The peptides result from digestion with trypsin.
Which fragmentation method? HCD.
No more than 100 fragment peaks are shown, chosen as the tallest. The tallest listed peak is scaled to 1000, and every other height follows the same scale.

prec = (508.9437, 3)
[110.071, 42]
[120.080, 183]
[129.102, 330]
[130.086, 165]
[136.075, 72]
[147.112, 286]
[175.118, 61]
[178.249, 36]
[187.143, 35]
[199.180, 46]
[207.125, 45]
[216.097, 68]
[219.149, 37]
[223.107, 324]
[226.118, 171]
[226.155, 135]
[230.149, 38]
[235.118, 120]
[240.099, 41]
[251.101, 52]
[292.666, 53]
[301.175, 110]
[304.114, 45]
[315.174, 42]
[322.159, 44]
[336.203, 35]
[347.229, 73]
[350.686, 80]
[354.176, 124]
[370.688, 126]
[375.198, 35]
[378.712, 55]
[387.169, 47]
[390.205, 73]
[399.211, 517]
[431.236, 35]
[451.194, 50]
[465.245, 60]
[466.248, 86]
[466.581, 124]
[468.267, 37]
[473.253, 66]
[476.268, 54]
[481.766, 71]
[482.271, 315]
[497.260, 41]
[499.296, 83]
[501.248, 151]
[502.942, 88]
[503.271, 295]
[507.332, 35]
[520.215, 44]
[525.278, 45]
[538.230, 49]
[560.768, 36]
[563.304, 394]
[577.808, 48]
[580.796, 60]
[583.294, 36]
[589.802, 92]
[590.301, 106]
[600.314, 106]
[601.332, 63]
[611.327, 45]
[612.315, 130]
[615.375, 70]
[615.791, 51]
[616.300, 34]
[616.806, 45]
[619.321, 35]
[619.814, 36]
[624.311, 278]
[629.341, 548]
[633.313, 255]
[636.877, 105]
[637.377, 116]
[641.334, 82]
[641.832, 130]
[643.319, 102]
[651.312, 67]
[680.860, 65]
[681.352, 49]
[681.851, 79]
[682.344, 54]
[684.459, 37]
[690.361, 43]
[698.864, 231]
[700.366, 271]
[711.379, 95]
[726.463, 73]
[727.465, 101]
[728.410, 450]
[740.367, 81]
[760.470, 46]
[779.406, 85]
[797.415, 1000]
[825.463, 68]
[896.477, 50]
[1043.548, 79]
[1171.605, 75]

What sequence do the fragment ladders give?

The neutral mass is 1523.809 Da for the 3+ precursor at m/z 508.9437.

y series, reading in from the C-terminus, initial value water plus a proton (19.018):
y1 147.112: +128.094 = K
y3 347.229: +200.117 = perhaps L/I + S, or T + V (order unknown)
y4 476.268: +129.039 = E
y5 563.304: +87.036 = S
y6 700.366: +137.062 = H
y7 797.415: +97.049 = P
y8 896.477: +99.062 = V
y9 1043.548: +147.071 = F
y10 1171.605: +128.057 = Q
Gap between the last y ion and the whole peptide (MH+): 353.21 = a gap (residues unknown)

From a start of one proton (1.007), the b ions read from the N-terminal end:
b2 226.155: +225.148 = perhaps K + P (order unknown)
b4 482.271: +256.116 = possibly Q + Q
b5 629.341: +147.070 = F
b6 728.410: +99.069 = V
b7 825.463: +97.053 = P

The complement of y 1171.605 lies 128.06 from b 226.155: Q

These steps get as far as [225.148]QQFVPHSE[200.117]K, leaving the gaps open.

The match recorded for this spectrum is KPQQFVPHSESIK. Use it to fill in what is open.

KP weighs 225.148, for the gap of 225.148.
SI weighs 200.116, for the gap of 200.117.
The whole peptide comes to 1523.810 Da, against 1523.809 measured.

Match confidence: almost certain, 99%
Peak annotations: 797.415 y7; 629.341 b5; 399.211 y7^2; 728.410 b6; 563.304 y5; 129.102 y1-18; 482.271 b4; 503.271 precursor-17^3; 147.112 y1; 624.311 b11-18^2; 700.366 y6; 633.313 b11^2; 698.864 y12^2; 120.080 imm. F; 226.118 int. PQ; 130.086 y1-17; 501.248 int. PQQF; 226.155 b2; 612.315 b5-17; 641.832 y11-17^2; 354.176 int. PQQ; 466.581 y12^3+i; 235.118 int. PH; 590.301 b10^2+i; 600.314 int. PQQFV; 711.379 b6-17; 589.802 b10^2; 502.942 precursor-18^3; 466.248 y12^3; 779.406 y7-18; 641.334 y11-18^2; 350.686 y6^2; 1043.548 y9; 681.851 b12-17^2+i; 1171.605 y10; 347.229 y3; 390.205 y7-18^2; 481.766 b8^2; 825.463 b7; 651.312 int. PHSESI; 473.253 b8-17^2; 680.860 b12-18^2; 465.245 b4-17; 580.796 b10-18^2; 682.344 y6-18; 476.268 y4; 896.477 y8; 451.194 int. PHSE; 681.352 b12-17^2; 525.278 b9^2; 207.125 int. PH-28; 611.327 b5-18; 304.114 int. SES; 690.361 y12-17^2; 315.174 b5^2; 110.071 imm. H; 336.203 b3-18